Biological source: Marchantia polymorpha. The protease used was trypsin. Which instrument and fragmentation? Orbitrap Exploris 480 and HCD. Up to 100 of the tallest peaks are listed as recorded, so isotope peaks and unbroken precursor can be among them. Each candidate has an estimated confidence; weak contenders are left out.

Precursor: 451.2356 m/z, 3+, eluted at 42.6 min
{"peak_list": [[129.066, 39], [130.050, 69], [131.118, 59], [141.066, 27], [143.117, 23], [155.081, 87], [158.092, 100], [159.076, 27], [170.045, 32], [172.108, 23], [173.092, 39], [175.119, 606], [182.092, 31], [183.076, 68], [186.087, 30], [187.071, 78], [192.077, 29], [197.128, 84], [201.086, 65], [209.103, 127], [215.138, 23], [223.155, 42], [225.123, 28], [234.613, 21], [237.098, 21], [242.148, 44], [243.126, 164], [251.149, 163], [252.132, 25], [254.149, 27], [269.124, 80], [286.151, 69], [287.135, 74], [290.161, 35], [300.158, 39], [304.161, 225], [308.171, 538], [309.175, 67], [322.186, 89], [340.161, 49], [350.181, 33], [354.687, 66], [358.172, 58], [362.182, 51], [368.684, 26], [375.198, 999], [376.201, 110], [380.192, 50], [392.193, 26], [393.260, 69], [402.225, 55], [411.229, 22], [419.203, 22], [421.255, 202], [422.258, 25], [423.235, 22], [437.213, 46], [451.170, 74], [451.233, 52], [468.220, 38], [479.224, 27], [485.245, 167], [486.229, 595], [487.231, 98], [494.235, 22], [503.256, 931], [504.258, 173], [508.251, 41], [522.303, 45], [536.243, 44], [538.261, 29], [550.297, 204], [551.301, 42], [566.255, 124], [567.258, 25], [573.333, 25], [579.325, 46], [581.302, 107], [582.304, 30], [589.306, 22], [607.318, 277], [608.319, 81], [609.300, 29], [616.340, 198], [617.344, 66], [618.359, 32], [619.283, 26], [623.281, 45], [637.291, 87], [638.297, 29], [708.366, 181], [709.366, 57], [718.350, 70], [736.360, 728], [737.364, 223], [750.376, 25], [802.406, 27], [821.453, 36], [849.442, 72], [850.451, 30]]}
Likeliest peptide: VAHLEGELQAER 0.99
Modified residues: none | Theoretical neutral mass: 1350.6892 Da | Mass error: -3.1 ppm | Measured neutral mass: 1350.685 Da
Annotated peaks: 143.117 is a2, 158.092 is y1-NH3, 159.076 is int EG-CO, 173.092 is int AE-CO, 175.119 is y1, 183.076 is int AE-H2O, 187.071 is int EG, 201.086 is int AE, 209.103 is int AH, 223.155 is int HL-CO, 242.148 is int LQ, 243.126 is y4-H2O++, 251.149 is int HL, 252.132 is y4++, 286.151 is y2-H2O, 287.135 is y2-NH3, 290.161 is b3-H2O, 300.158 is y5-NH3++, 304.161 is y2, 308.171 is b3, 309.175 is b3 isotope, 322.186 is int AHL, 358.172 is y3-NH3, 362.182 is int HLE-H2O, 368.684 is b7++, 375.198 is y3, 376.201 is y3 isotope, 380.192 is int HLE, 393.260 is a4, 421.255 is b4, 422.258 is b4 isotope, 437.213 is int HLEG, 451.233 is parent+++, 485.245 is y4-H2O, 486.229 is y4-NH3, 487.231 is y4-NH3 isotope, 503.256 is y4, 504.258 is y4 isotope, 522.303 is a5, 550.297 is b5, 551.301 is b5 isotope, 579.325 is a6, 607.318 is b6, 608.319 is b6 isotope, 616.340 is y5, 617.344 is y5 isotope, 708.366 is a7, 709.366 is a7 isotope, 718.350 is b7-H2O, 736.360 is b7, 737.364 is b7 isotope, 802.406 is y7, 821.453 is a8, 849.442 is b8, 850.451 is b8 isotope